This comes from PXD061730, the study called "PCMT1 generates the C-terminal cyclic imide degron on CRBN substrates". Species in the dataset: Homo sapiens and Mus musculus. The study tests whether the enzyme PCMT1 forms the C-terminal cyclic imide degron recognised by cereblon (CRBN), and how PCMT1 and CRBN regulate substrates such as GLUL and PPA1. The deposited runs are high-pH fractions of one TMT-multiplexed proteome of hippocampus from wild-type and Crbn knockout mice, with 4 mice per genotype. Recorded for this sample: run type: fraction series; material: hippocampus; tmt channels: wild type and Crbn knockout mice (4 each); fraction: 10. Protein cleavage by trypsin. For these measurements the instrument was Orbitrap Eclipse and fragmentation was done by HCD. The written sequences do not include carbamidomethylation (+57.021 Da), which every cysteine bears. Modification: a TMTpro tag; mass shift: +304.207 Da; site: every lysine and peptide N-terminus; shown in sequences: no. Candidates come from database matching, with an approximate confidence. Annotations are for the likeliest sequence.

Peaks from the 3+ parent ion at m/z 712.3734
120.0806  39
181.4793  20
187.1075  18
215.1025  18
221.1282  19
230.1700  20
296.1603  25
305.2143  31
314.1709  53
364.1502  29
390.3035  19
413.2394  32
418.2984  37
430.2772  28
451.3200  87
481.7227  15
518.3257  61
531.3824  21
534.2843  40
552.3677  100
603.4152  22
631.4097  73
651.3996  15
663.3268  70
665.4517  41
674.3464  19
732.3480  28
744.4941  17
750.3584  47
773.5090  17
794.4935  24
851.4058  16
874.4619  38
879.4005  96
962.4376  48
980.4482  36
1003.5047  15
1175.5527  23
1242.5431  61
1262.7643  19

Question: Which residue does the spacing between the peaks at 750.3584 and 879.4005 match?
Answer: Difference 129.0421, in line with glutamate (E) (residue mass 129.0426).

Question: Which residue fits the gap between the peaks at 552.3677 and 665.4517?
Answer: Observed 113.0840, residue mass 113.0841, matched to leucine or isoleucine (L/I).

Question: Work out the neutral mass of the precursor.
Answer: 2134.098 Da, from (m/z − 1.00728) × 3.

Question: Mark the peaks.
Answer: 451.3200 (y1), 552.3677 (y2), 665.4517 (y3), 794.4935 (y4), 534.2843 (b2), 663.3268 (b3), 750.3584 (b4), 879.4005 (b5), 980.4482 (b6), 1242.5431 (b8), 732.3480 (b4-H2O), 962.4376 (b6-H2O), 851.4058 (a5), 187.1075 (int DV-CO), 215.1025 (int DV), 364.1502 (int TFD), 120.0806 (immonium F), 305.2143 (cleaved tag)

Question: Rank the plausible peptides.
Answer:
* NDESETFDVELTK | 0.99

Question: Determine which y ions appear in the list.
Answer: y1, y2, y3 and y4.

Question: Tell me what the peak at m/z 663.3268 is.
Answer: That's b3 at m/z 663.3268, in other words the first 3 residues (NDE), charge 1+.